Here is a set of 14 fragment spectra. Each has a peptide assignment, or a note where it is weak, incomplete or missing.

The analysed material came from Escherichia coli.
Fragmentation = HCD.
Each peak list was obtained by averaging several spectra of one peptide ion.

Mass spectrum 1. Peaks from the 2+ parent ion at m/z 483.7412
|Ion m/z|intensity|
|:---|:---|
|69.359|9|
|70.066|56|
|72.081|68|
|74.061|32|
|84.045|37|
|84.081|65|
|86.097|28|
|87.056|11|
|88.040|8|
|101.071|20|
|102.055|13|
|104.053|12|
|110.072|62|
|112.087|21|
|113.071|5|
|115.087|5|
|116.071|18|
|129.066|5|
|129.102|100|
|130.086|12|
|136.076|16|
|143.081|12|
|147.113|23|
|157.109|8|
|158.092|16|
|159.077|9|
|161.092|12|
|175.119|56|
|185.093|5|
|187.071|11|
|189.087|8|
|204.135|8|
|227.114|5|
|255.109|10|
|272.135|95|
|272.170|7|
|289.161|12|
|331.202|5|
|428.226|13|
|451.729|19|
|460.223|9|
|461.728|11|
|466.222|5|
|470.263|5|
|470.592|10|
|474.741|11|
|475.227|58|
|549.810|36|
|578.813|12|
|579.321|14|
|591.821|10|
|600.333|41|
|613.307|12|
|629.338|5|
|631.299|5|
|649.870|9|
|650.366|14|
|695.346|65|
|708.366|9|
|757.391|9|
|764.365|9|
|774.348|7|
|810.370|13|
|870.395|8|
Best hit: RN[Deamidated]NFTTGR
Certainty: 0.90
Close rivals: none close
Theoretical neutral mass: 965.4679 Da
Bond coverage: 3 of 7
From protein: CTP synthase (pyrG, P0A7E5)
Annotation: y1 (175.119), y6 (695.346), y7 (810.370), b2 (272.135), y1-H2O (157.109), y1-NH3 (158.092), b2-NH3 (255.109), b7-H2O (774.348), precursor-H2O(2+) (474.741), precursor-NH3(2+) (475.227), immonium T (74.061), immonium N (87.056), immonium R-NH3 (112.087)

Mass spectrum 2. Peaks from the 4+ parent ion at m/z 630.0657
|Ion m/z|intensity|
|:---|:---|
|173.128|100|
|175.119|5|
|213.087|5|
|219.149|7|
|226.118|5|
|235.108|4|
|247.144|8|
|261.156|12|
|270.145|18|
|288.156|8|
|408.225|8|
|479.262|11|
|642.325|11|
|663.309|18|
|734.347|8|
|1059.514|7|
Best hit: SISIPDQDRFWLSAGTTYAFNK
Certainty: 0.90
Close rivals: none close
Theoretical neutral mass: 2516.2336 Da
Bond coverage: 6 of 21
From protein: Long-chain fatty acid transport protein (fadL, P10384)
Annotation: y2 (261.156), y3 (408.225), y4 (479.262), y5 (642.325), y10 (1059.514), b3 (288.156), b3-H2O (270.145), a2 (173.128), int PD (213.087), int YA (235.108)

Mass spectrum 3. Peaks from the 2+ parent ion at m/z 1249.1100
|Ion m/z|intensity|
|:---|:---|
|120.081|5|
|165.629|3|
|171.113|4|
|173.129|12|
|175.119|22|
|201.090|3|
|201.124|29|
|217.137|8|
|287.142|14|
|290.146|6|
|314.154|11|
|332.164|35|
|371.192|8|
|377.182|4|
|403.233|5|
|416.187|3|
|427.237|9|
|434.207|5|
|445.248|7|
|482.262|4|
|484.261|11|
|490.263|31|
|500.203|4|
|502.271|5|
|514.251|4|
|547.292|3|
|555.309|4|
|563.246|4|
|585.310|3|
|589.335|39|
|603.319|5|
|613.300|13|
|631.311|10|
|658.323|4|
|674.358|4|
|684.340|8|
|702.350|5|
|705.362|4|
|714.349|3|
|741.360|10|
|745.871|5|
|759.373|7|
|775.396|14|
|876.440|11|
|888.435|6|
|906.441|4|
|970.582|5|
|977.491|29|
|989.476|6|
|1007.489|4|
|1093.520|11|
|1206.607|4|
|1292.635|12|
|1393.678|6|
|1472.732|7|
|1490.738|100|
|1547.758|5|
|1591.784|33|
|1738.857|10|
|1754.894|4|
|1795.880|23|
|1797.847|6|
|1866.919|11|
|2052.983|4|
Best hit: SLMLGEAGFTPTSIDTTADVSLDR
Certainty: 0.99
Close rivals: none close
Theoretical neutral mass: 2496.2054 Da
Bond coverage: 19 of 23
Annotation: y1 (175.119), y2 (290.146), y3 (403.233), y4 (490.263), y5 (589.335), y7 (775.396), y8 (876.440), y9 (977.491), y13 (1393.678), y14 (1490.738), y14(2+) (745.871), y15 (1591.784), y16 (1738.857), y17 (1795.880), y18 (1866.919), y20 (2052.983), b2 (201.124), b3 (332.164), b4 (445.248), b5 (502.271), b6 (631.311), b7 (702.350), b8 (759.373), b9 (906.441), b10 (1007.489), b13 (1292.635), y14-H2O (1472.732), b3-H2O (314.154), b4-H2O (427.237), b5-H2O (484.261), b6-H2O (613.300), b7-H2O (684.340), b8-H2O (741.360), b9-H2O (888.435), b10-H2O (989.476), a2 (173.129), a6 (603.319), a7 (674.358), int LG (171.113), int EA (201.090), int LGEA (371.192), int AGFT (377.182), int PTSID (514.251), immonium F (120.081)

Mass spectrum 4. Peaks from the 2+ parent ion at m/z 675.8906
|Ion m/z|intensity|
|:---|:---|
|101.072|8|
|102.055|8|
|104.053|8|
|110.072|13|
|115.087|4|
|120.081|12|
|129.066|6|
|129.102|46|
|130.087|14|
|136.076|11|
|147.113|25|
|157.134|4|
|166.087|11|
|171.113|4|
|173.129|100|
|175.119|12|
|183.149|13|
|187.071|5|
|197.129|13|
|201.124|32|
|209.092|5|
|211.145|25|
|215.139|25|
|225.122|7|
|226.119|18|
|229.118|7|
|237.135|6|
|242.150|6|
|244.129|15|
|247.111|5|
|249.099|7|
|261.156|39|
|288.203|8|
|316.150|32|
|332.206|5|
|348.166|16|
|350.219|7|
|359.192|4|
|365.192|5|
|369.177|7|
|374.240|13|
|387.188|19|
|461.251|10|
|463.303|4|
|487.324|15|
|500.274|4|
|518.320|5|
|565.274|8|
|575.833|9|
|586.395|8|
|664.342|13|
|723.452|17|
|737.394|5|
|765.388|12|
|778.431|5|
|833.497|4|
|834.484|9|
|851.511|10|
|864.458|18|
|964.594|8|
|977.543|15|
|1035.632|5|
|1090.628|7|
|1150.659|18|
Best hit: SIDALQHVLINK
Certainty: 0.99
Close rivals: none close
Theoretical neutral mass: 1349.7667 Da
Bond coverage: 10 of 11
From protein: Regulatory protein AsnC (asnC, P0ACI6)
Annotation: y1 (147.113), y2 (261.156), y3 (374.240), y4 (487.324), y5 (586.395), y6 (723.452), y7 (851.511), y8 (964.594), y9 (1035.632), y9(2+) (518.320), y10 (1150.659), y10(2+) (575.833), b2 (201.124), b3 (316.150), b4 (387.188), b5 (500.274), b7 (765.388), b8 (864.458), b9 (977.543), b10 (1090.628), y1-H2O (129.102), y1-NH3 (130.087), y2-NH3 (244.129), y7-NH3 (834.484), b4-H2O (369.177), a2 (173.129), a4 (359.192), a7 (737.394), int DA (187.071), int ID (229.118), int HV (237.135), int LQ (242.150), int HVL (350.219), int QHV (365.192), int HVLI (463.303), immonium Q (101.072), immonium H (110.072)

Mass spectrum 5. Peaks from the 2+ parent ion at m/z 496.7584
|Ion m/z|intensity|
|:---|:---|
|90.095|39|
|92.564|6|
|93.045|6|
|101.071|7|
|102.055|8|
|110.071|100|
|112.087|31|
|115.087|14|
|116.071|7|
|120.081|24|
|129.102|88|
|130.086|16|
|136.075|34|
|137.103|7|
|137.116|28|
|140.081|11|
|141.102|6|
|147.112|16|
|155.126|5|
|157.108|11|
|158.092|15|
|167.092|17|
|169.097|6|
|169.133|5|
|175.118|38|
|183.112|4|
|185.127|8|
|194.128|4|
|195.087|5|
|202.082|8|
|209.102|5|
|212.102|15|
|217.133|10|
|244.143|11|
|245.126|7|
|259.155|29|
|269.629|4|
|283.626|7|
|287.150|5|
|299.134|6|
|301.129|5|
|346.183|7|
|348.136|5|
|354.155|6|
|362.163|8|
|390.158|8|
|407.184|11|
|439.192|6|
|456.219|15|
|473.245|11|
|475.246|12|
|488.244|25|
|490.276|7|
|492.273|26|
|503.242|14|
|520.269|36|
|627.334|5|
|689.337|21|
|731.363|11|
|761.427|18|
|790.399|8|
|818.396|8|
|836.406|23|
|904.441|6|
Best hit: RFCLPNSR
Certainty: 0.99
Close rivals: none close
Theoretical neutral mass: 991.5022 Da
Bond coverage: 6 of 7
From protein: ATP-dependent Clp protease proteolytic subunit (clpP, P0A6G7)
Annotation: y1 (175.118), y4 (473.245), y6 (689.337), y7 (836.406), b3 (407.184), b4 (520.269), b6 (731.363), b7 (818.396), y1-H2O (157.108), y1-NH3 (158.092), y2-H2O (244.143), y2-NH3 (245.126), y4-NH3 (456.219), b2-NH3 (287.150), b3-NH3 (390.158), b4-NH3 (503.242), a4 (492.273), a7 (790.399), precursor-NH3(2+) (488.244), int PNS (299.134), immonium R-NH3 (112.087), immonium F (120.081)

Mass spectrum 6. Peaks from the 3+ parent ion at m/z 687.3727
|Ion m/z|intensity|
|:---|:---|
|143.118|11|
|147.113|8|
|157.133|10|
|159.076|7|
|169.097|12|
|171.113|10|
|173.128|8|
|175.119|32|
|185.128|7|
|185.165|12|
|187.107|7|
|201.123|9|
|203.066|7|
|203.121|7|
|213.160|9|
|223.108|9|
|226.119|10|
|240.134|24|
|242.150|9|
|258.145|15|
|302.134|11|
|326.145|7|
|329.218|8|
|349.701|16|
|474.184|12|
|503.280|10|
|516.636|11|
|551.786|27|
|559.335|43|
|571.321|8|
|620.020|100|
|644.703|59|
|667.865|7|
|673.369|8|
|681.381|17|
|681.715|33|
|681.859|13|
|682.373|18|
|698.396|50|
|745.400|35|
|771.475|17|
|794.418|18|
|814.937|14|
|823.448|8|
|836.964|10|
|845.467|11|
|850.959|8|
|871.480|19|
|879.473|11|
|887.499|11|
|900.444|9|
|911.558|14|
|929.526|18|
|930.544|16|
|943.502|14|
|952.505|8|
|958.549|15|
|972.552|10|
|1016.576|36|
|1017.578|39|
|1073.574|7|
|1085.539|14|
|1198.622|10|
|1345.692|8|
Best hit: SDVLRPYRDLFPQIGQR
Certainty: 0.99
Close rivals: none close
Theoretical neutral mass: 2059.0963 Da
Bond coverage: 12 of 16
From protein: Protein YrdA (yrdA, P0A9W9)
Annotation: y1 (175.119), y6 (698.396), y6(2+) (349.701), y7 (845.467), y8 (958.549), y9 (1073.574), y12(2+) (745.400), y13(2+) (823.448), y15(2+) (929.526), y15(3+) (620.020), b2 (203.066), b3 (302.134), b5 (571.321), b9(2+) (551.786), b11(2+) (681.859), b13(2+) (794.418), b14(2+) (850.959), b15(2+) (879.473), b16(2+) (943.502), y13-NH3(2+) (814.937), y14-NH3(2+) (871.480), b9-NH3 (1085.539), b10-NH3 (1198.622), b11-NH3 (1345.692), int IG-CO (143.118), int IG (171.113), int VL-CO (185.165), int VL (213.160), int PQ (226.119), int QI (242.150)

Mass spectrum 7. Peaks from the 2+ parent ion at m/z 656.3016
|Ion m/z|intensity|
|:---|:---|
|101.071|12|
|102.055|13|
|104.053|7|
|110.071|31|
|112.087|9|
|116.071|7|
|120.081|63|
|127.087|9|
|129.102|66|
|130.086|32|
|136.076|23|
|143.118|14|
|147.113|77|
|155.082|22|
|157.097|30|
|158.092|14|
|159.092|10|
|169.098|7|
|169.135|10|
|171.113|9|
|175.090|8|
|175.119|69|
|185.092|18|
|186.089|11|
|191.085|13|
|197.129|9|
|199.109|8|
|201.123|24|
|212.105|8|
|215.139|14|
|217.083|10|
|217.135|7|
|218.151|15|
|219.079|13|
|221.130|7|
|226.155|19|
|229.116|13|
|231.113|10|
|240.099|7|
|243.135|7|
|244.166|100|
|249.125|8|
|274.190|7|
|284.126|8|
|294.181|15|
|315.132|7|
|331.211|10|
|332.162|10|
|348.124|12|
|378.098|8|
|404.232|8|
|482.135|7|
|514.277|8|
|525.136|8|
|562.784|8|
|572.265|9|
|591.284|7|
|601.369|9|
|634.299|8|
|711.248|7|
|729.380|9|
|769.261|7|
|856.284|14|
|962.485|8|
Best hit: SPFM[Oxidation]DM[Oxidation]DLVPK
Certainty: 0.99
Close rivals: none close
Theoretical neutral mass: 1310.5887 Da
Bond coverage: 5 of 10
From protein: Cation efflux system protein CusB (cusB, P77239)
Annotation: y1 (147.113), y2 (244.166), b2 (185.092), b3 (332.162), b7 (856.284), y1-H2O (129.102), y1-NH3 (130.086), y2-H2O (226.155), a2 (157.097), int DM[Oxidation]D (378.098), int M[Oxidation]DM[Oxidation]D (525.136), int PFM[Oxidation]DM[Oxidation]D (769.261), immonium M (104.053), immonium F (120.081)

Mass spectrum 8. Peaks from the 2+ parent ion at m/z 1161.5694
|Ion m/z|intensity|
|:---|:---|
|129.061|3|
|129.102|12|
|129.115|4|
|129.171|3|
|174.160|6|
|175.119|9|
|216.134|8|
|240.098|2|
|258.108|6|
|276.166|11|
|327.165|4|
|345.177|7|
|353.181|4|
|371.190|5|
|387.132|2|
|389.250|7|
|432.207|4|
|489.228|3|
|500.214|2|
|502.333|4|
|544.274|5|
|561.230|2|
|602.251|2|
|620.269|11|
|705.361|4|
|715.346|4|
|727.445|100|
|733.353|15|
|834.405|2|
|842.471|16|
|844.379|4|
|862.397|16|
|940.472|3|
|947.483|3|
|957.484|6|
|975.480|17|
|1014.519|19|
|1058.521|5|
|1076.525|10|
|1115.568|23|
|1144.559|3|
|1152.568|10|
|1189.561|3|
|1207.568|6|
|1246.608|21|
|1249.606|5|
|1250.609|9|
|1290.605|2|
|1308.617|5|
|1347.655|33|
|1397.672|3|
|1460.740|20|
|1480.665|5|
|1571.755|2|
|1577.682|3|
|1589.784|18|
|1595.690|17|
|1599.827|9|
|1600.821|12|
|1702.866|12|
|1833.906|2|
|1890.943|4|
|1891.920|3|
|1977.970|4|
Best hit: SKESGMLELTMTGDDPQLITR
Certainty: 0.99
Close rivals: none close
Theoretical neutral mass: 2321.1243 Da
Bond coverage: 17 of 20
From protein: Tyrosine-protein kinase etk (etk, P38134)
Annotation: y1 (175.119), y2 (276.166), y3 (389.250), y4 (502.333), y6 (727.445), y7 (842.471), y9 (1014.519), y10 (1115.568), y11 (1246.608), y12 (1347.655), y13 (1460.740), y14 (1589.784), y15 (1702.866), y16 (1833.906), y17 (1890.943), y18 (1977.970), b2 (216.134), b3 (345.177), b4 (432.207), b5 (489.228), b6 (620.269), b7 (733.353), b8 (862.397), b9 (975.480), b10 (1076.525), b11 (1207.568), b12 (1308.617), b14 (1480.665), b15 (1595.690), y8-NH3 (940.472), b3-H2O (327.165), b7-H2O (715.346), b8-H2O (844.379), b10-H2O (1058.521), b11-H2O (1189.561), b12-H2O (1290.605), b15-H2O (1577.682), a7 (705.361), a8 (834.405), a9 (947.483), precursor-H2O(2+) (1152.568), immonium R (129.115), y17 13C (1891.920)

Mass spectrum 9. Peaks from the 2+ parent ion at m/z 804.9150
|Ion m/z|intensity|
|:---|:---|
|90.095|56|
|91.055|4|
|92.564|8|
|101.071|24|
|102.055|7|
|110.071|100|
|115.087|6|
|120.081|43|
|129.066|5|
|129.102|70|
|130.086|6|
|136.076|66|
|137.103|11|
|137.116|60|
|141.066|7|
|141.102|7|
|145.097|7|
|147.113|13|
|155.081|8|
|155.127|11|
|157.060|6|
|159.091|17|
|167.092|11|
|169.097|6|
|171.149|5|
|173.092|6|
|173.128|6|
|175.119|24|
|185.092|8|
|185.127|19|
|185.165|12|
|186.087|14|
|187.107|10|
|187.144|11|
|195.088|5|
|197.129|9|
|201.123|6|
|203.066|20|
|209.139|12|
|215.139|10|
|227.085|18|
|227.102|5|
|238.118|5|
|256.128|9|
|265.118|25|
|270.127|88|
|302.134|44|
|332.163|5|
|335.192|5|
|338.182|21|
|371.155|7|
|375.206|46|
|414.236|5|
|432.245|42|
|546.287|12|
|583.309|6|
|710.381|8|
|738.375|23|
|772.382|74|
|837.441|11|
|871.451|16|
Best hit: SDVVSLHVPENPSTK
Certainty: 0.99
Close rivals: none close
Theoretical neutral mass: 1607.8155 Da
Bond coverage: 8 of 14
From protein: D-3-phosphoglycerate dehydrogenase (serA, P0A9T0)
Annotation: y1 (147.113), y3 (335.192), y4 (432.245), y5 (546.287), y7 (772.382), y8 (871.451), b2 (203.066), b3 (302.134), b7 (738.375), b8 (837.441), y1-H2O (129.102), y1-NH3 (130.086), y4-H2O (414.236), b6-H2O (583.309), a7 (710.381), int SLH (338.182), immonium E (102.055), immonium H (110.071)

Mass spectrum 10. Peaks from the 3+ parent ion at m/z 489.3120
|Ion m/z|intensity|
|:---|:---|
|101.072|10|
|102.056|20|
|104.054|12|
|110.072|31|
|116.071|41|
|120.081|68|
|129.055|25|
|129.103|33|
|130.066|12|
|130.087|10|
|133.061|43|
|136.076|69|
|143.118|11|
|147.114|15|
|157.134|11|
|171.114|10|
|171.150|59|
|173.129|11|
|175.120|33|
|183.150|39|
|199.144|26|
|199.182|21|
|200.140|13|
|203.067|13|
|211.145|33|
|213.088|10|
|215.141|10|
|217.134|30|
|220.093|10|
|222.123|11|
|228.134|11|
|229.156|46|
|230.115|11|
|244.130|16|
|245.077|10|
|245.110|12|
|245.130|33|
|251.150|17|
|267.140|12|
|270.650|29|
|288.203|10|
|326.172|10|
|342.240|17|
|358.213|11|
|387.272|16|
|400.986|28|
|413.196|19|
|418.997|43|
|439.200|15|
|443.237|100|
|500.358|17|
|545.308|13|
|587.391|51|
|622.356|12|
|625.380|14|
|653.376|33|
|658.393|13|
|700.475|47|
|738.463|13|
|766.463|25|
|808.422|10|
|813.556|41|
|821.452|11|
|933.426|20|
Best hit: RTGQPLLLSLLVR
Certainty: 0.99
Close rivals: none close
Theoretical neutral mass: 1464.9140 Da
Bond coverage: 8 of 12
From protein: Sensor protein QseC (qseC, P40719)
Annotation: y1 (175.120), y3 (387.272), y4 (500.358), y5 (587.391), y6 (700.475), y7 (813.556), b4 (443.237), b4(2+) (222.123), b5(2+) (270.650), b6 (653.376), b7 (766.463), a6 (625.380), a7 (738.463), immonium Q (101.072)

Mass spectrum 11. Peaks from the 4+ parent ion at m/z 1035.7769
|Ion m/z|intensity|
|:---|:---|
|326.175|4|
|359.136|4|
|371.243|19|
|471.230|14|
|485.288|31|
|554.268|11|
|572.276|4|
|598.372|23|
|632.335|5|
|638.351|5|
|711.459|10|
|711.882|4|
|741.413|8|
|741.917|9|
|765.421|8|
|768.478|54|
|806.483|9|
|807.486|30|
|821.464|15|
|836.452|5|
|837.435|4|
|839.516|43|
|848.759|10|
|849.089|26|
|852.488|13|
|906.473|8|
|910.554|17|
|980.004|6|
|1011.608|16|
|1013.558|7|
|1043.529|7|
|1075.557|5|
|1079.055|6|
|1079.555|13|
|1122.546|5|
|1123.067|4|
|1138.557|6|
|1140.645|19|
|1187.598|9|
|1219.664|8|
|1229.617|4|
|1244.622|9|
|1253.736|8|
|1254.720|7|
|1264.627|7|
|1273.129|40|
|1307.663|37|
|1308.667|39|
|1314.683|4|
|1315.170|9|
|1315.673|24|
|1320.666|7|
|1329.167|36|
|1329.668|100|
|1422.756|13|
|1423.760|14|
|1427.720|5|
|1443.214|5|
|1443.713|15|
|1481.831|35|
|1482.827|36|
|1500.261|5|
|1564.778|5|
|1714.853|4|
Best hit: SLADIQQRYPHLPYQ[Deamidated]FQASEN[Deamidated]GLPMIETAAGLLNPVR
Certainty: 0.95
Close rivals: none close
Theoretical neutral mass: 4139.0786 Da
Bond coverage: 19 of 36
From protein: Chaperone protein HscA (hscA, P0A6Z1)
Annotation: y3 (371.243), y4 (485.288), y5 (598.372), y6 (711.459), y7 (768.478), y8 (839.516), y9 (910.554), y10 (1011.608), y11 (1140.645), y12 (1253.736), y14 (1481.831), y14(2+) (741.413), y23(2+) (1229.617), b9 (1075.557), b12 (1422.756), b12(2+) (711.882), b15(2+) (906.473), b16(2+) (980.004), b18(2+) (1079.555), b19(2+) (1123.067), b20(2+) (1187.598), b22-H2O(2+) (1264.627), int PMIE (471.230), int PMIET (572.276), y14(2+) 13C (741.917), y12 13C (1254.720), b12 13C (1423.760), y14 13C (1482.827)

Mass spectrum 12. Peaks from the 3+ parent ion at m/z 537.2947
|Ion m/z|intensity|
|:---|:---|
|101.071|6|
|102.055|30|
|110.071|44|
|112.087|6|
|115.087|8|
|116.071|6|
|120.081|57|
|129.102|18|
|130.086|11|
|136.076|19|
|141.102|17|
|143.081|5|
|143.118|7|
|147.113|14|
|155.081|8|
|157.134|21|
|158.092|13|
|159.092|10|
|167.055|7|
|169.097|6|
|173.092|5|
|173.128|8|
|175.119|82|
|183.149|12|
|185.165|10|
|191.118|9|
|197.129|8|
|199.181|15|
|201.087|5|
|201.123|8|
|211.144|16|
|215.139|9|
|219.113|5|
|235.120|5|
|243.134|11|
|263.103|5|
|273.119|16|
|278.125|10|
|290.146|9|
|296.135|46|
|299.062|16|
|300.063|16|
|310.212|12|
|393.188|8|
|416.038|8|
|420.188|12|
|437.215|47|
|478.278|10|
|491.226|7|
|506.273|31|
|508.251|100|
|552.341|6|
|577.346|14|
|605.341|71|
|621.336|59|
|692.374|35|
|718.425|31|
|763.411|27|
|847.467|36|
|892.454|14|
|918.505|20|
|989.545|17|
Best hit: SAHPLVIEAALAFDR
Certainty: 0.99
Close rivals: none close
Theoretical neutral mass: 1608.8624 Da
Bond coverage: 12 of 14
From protein: D-tagatose-1,6-bisphosphate aldolase subunit GatZ (gatZ, P0C8J8)
Annotation: y1 (175.119), y2 (290.146), y3 (437.215), y3(2+) (219.113), y4 (508.251), y5 (621.336), y6 (692.374), y7 (763.411), y8 (892.454), b3 (296.135), b4 (393.188), b5 (506.273), b6 (605.341), b7 (718.425), b8 (847.467), b9 (918.505), b10 (989.545), y1-NH3 (158.092), y2-NH3 (273.119), y3-NH3 (420.188), y4-NH3 (491.226), b3-H2O (278.125), a5 (478.278), a6 (577.346), int AA-CO (115.087), int AA (143.081), int EA-CO (173.092), int PL-CO (183.149), int EA (201.087), int PL (211.144), int IE-CO (215.139), int HP (235.120), int IE (243.134), int FD (263.103), int PLV (310.212), int PLVIE (552.341), immonium E (102.055), immonium H (110.071), immonium R-NH3 (112.087), immonium F (120.081)

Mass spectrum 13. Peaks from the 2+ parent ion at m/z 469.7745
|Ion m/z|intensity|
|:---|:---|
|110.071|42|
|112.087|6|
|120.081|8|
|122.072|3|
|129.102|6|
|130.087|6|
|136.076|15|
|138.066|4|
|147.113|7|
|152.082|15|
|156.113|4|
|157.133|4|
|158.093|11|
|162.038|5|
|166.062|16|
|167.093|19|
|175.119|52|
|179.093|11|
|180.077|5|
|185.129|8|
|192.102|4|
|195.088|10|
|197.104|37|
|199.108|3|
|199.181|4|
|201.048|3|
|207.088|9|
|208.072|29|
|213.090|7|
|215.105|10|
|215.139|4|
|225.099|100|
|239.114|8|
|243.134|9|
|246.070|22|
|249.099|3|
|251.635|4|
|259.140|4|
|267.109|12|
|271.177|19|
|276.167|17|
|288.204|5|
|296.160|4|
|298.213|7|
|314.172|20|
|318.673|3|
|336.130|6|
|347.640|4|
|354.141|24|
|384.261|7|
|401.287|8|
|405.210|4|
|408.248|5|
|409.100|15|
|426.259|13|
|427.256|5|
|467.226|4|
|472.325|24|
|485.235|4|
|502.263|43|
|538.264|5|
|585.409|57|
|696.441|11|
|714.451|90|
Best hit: SHEAILLR
Certainty: 0.65
Close rivals: SHAEILLR - 0.05
The peaks leave doubt about the order of one residue pair.
Annotation (best match): y1 (175.119), y2 (288.204), y3 (401.287), y5 (585.409), y6 (714.451), y7(2+) (426.259), b2 (225.099), b3 (354.141), b5 (538.264), y1-NH3 (158.093), y2-NH3 (271.177), y3-NH3 (384.261), y6-H2O (696.441), b2-H2O (207.088), b3-H2O (336.130), a2 (197.104), int AI-CO (157.133), int AI (185.129), int HE-CO (239.114), int HE-H2O (249.099), int HE (267.109), int EAI-H2O (296.160), int AIL (298.213), int EAI (314.172), int EAIL (427.256), immonium H (110.071), immonium R-NH3 (112.087)

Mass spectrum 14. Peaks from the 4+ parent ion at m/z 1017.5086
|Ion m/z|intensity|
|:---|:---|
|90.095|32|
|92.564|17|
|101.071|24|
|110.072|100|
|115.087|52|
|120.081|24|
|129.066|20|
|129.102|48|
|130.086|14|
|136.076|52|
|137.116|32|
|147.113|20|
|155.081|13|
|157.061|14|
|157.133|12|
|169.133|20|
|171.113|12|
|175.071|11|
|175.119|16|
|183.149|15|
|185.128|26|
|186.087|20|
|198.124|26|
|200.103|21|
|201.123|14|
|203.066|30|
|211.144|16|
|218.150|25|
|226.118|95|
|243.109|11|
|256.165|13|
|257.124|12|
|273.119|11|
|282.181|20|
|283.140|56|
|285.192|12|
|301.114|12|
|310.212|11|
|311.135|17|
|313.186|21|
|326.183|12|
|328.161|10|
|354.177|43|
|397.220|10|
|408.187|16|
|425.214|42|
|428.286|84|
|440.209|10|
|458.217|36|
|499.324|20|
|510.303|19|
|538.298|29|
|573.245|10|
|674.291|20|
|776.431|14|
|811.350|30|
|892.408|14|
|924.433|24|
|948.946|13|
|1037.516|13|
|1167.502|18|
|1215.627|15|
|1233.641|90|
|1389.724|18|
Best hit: SDVPQGAAILGAISGAHHVHQMAEHYGVPVILHTDHCAK
Certainty: 0.90
Close rivals: none close
Theoretical neutral mass: 4066.0054 Da
Bond coverage: 11 of 38
From protein: Fructose-bisphosphate aldolase class 2 (fbaA, P0AB71)
Annotation: y1 (147.113), y2 (218.150), y4 (458.217), y5 (573.245), y6 (674.291), y7 (811.350), y8 (924.433), y9 (1037.516), y11 (1233.641), y13 (1389.724), b2 (203.066), y1-H2O (129.102), y1-NH3 (130.086), y2-NH3 (201.123), y4-H2O (440.209), y11-H2O (1215.627), a2 (175.071), int GAA (200.103), int AAI (256.165), int QGA (257.124), int PQG (283.140), int PVI (310.212), int GAAI (313.186), int QGAA (328.161), int PQGA (354.177), int PQGAA (425.214), int PQGAAI (538.298), immonium Q (101.071), immonium H (110.072), immonium Y (136.076)